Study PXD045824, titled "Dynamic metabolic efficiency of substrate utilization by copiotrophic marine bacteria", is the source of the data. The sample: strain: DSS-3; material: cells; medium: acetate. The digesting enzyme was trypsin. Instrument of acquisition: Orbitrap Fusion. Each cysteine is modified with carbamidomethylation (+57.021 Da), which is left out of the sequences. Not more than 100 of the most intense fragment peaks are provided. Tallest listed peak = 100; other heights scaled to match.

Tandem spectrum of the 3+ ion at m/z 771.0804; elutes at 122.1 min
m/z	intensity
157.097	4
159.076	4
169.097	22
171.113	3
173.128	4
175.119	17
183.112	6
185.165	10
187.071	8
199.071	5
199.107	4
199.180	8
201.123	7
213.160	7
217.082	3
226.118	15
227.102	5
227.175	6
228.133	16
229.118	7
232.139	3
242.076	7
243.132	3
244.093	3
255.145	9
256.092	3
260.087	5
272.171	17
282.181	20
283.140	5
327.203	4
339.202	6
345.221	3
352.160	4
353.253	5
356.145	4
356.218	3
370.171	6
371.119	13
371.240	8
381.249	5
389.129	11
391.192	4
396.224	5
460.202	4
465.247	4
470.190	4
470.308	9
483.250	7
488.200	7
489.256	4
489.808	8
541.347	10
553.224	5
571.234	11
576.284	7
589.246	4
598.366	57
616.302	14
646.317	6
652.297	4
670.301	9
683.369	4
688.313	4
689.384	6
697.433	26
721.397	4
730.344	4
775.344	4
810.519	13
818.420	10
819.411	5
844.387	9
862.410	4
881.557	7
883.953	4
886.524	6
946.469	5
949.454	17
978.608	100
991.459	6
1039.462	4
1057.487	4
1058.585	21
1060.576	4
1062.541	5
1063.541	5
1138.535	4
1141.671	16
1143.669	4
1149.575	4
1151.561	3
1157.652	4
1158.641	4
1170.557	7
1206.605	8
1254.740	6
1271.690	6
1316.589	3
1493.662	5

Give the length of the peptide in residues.
The peptide is 23 residues long.

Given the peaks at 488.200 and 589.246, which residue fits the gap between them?
Spacing 101.046 -> threonine (T), residue mass 101.048.

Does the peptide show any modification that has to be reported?
No modifications to list.

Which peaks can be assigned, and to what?
y1: 175.119
y2: 272.171
y3: 371.240
y4: 470.308
y5: 541.347
y6: 598.366
y7: 697.433
y8: 810.519
y9: 881.557
y10: 978.608
y10 2+: 489.808
y11: 1141.671
b3: 260.087
b4: 389.129
b5: 488.200
b6: 589.246
b7: 688.313
b8: 775.344
b11: 1057.487
b12: 1170.557
y2-NH3: 255.145
b3-H2O: 242.076
b4-H2O: 371.119
b5-H2O: 470.190
b6-H2O: 571.234
b7-H2O: 670.301
b11-H2O: 1039.462
b13-NH3: 1316.589
a5: 460.202
int VG: 157.097
int PA: 169.097
int AV: 171.113
int VT-CO: 173.128
int VT-H2O: 183.112
int LV-CO: 185.165
int SE-H2O: 199.071
int VT: 201.123
int LV: 213.160
int SE: 217.082
int PQ: 226.118
int VGA: 228.133
int EV: 229.118
int PAL: 282.181
int GPQ: 283.140
int VGAV: 327.203
int PQL: 339.202
int SGPQ: 370.171
int PALV: 381.249
int GPQL: 396.224

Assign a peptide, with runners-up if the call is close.
1. DGSEVTVSGPQLYPALVGAVVPR | secure